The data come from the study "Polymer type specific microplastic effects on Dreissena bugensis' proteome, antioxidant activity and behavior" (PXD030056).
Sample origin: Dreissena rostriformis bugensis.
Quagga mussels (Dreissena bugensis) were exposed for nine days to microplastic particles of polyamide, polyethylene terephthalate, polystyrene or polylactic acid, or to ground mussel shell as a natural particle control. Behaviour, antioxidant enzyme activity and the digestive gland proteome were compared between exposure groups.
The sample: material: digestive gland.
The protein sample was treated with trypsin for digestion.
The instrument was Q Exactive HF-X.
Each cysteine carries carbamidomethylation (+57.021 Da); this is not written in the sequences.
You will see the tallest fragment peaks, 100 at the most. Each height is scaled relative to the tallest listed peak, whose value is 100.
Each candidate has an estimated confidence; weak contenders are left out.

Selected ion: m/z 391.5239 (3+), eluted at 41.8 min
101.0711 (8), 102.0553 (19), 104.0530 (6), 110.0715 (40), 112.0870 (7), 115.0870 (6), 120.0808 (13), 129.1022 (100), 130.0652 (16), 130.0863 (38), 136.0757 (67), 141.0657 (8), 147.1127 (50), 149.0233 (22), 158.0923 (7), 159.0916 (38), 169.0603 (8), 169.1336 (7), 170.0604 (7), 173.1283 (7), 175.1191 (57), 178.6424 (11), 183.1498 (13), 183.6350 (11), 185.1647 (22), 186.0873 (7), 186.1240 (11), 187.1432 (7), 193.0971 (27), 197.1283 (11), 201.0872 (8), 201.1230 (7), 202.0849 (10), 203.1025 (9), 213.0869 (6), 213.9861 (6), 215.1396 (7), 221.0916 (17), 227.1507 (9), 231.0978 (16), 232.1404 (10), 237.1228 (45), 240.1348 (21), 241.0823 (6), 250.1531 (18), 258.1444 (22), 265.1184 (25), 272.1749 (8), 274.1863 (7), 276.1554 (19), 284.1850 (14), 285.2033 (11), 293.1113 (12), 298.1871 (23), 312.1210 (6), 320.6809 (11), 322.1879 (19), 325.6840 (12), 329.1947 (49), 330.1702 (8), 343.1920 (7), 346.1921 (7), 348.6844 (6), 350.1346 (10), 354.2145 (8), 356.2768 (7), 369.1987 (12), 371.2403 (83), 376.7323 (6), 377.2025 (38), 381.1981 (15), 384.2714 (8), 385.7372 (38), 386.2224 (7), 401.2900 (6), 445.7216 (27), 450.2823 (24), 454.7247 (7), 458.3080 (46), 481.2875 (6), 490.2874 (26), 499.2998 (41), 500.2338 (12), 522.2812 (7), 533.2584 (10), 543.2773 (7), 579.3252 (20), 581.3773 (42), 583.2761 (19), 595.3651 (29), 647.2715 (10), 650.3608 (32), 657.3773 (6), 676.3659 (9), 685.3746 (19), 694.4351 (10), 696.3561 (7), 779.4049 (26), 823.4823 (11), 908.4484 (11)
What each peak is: 175.1191 y1, 322.1879 y2, 450.2823 y3, 579.3252 y4, 650.3608 y5, 325.6840 y5^2, 779.4049 y6, 908.4484 y7, 454.7247 y7^2, 265.1184 b2, 158.0923 y1-17, 381.1981 y6-18^2, 445.7216 y7-18^2, 237.1228 a2, 102.0553 imm. E, 112.0870 imm. R-17, 120.0808 imm. F, 136.0757 imm. Y
Peptide call: TYEEAEKFR
Probability correct: 0.99
Monoisotopic mass: 1171.5510 Da
Error: -0.9 ppm
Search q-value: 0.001
Observed mass: 1171.550 Da
Peptide ends: one end was not made by the enzyme
Order not shown by the fragments: T1-Y2